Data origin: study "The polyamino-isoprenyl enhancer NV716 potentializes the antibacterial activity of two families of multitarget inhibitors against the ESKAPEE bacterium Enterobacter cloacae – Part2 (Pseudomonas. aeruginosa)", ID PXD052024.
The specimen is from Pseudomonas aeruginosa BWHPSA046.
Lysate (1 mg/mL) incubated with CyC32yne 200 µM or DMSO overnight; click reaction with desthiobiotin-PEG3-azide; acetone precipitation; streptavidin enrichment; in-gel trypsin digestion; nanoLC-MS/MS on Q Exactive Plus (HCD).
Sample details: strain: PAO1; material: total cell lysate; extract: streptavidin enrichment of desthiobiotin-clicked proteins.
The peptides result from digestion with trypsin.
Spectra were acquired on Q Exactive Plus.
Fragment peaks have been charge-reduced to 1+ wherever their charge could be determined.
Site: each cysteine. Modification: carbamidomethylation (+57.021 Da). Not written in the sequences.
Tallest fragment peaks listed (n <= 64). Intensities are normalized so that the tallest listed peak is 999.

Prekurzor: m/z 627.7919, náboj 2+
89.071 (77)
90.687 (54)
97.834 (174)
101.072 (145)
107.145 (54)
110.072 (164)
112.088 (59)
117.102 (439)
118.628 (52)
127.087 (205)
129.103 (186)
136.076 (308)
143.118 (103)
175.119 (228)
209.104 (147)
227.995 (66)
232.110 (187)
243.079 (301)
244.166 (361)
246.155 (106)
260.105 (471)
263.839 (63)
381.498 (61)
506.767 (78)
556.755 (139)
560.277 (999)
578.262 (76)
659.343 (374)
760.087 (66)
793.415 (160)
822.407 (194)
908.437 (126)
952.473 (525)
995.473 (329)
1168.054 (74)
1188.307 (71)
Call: VCSDGSSK[Carbamyl]FPK
Chance of being right: 90%
Runners-up: nothing close
Chemical formula: C52H83N15O19S; Theoretical neutral mass: 1253.5710 Da; Share of listed intensity explained: 26%; Backbone bonds with an ion: 5 of 10; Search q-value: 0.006; Precursor neutral mass: 1253.569 Da
Fragment annotation:
89.071 (77) = unknown
90.687 (54) = unknown
97.834 (174) = unknown
101.072 (145) = unknown
107.145 (54) = unknown
110.072 (164) = unknown
112.088 (59) = unknown
117.102 (439) = unknown
118.628 (52) = unknown
127.087 (205) = unknown
129.103 (186) = y(1)-H2O
136.076 (308) = unknown
143.118 (103) = unknown
175.119 (228) = unknown
209.104 (147) = unknown
227.995 (66) = unknown
232.110 (187) = a(2)
243.079 (301) = unknown
244.166 (361) = y(2)
246.155 (106) = unknown
260.105 (471) = b(2)
263.839 (63) = unknown
381.498 (61) = unknown
506.767 (78) = unknown
556.755 (139) = unknown
560.277 (999) = unknown
578.262 (76) = y(10)++
659.343 (374) = unknown
760.087 (66) = unknown
793.415 (160) = y(7)
822.407 (194) = unknown
908.437 (126) = y(8)
952.473 (525) = unknown
995.473 (329) = y(9)
1168.054 (74) = unknown
1188.307 (71) = unknown